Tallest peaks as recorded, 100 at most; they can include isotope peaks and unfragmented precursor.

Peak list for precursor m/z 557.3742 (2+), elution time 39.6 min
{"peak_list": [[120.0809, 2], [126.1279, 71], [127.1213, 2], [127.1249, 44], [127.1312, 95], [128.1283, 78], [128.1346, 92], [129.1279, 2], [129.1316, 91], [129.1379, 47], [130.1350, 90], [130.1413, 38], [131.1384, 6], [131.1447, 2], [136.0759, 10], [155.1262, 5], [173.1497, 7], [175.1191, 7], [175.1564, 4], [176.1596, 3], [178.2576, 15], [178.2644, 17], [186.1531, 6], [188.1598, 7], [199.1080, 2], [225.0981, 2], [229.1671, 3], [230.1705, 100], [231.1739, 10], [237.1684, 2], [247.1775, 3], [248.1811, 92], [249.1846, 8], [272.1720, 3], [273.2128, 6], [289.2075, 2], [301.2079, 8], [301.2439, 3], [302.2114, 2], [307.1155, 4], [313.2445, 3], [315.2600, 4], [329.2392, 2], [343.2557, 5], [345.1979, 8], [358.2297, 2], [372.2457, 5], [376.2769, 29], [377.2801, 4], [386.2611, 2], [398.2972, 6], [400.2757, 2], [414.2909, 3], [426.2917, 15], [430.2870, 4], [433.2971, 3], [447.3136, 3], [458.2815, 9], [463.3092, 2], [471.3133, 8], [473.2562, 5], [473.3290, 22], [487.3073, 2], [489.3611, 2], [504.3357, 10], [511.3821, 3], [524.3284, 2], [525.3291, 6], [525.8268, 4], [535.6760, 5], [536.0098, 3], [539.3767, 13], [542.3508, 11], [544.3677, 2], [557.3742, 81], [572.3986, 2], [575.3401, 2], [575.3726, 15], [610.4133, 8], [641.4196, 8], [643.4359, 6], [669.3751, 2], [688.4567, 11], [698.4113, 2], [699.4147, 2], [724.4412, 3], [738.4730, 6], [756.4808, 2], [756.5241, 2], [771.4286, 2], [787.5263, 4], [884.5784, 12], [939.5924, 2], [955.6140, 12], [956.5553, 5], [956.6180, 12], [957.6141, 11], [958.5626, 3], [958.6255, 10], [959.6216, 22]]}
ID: (+229.16)-AAVAVPK(+229.16)
Confidence in the match: near certain, 98%
Other contenders: none
Modified residues: a TMT 6/10/11-plex tag on the N-terminus and a TMT 6/10/11-plex tag on K7
Chemical formula: C46[13C]8H94N10[15N]2O12
Cleavages seen: 6 of 6
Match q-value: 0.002
Measured neutral mass: 1112.734 Da
Residues whose order the peaks leave open: none
Interpreted peaks: 126.1279 tag reporter | 127.1213 tag reporter | 127.1249 tag reporter | 127.1312 tag reporter | 128.1283 tag reporter | 128.1346 tag reporter | 129.1279 tag reporter | 129.1316 tag reporter | 129.1379 tag reporter | 130.1350 tag reporter | 130.1413 tag reporter | 131.1384 tag reporter | 131.1447 tag reporter | 230.1705 tag ion | 231.1739 tag ion M+1 | 273.2128 a1 | 301.2079 b1 | 302.2114 b1 M+1 | 372.2457 b2 | 376.2769 y1 | 377.2801 y1 M+1 | 471.3133 b3 | 473.3290 y2 | 542.3508 b4 | 557.3742 precursor^2 | 572.3986 y3 | 641.4196 b5 | 643.4359 y4 | 738.4730 b6

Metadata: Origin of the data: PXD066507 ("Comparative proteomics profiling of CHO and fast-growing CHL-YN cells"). organism=Cricetulus griseus. Conditions of this sample: tmt channels: CHO-K1-IgG cells, CHL-YN-IgG cells, lung tissue (triplicates); fraction: 24. Digest: trypsin. Instrument: Orbitrap Fusion Lumos (fragmentation by HCD).